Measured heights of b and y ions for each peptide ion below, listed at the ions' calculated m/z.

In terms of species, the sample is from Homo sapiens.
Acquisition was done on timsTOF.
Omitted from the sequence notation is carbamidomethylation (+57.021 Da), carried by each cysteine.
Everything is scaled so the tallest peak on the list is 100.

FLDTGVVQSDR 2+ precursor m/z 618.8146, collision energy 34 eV
477.2344 75 b4
505.2365 58 y4
534.2559 91 b5
604.3049 100 y5
633.3243 84 b6
703.3734 72 y6
760.3948 35 y7
861.4424 83 y8
976.4694 48 y9
1089.5535 25 y10

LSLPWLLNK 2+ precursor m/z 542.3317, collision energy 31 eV
261.1557 50 y2
374.2398 40 y3
487.3239 28 y4
673.4032 100 y5
710.4236 47 b6
770.4559 74 y6
883.5400 46 y7
970.5720 14 y8

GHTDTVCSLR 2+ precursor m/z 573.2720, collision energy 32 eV
296.1353 42 b3
375.2350 73 y3
411.1623 85 b4
535.2657 95 y4
611.2784 40 b6
634.3341 43 y5
735.3818 21 y6
850.4088 54 y7
951.4564 100 y8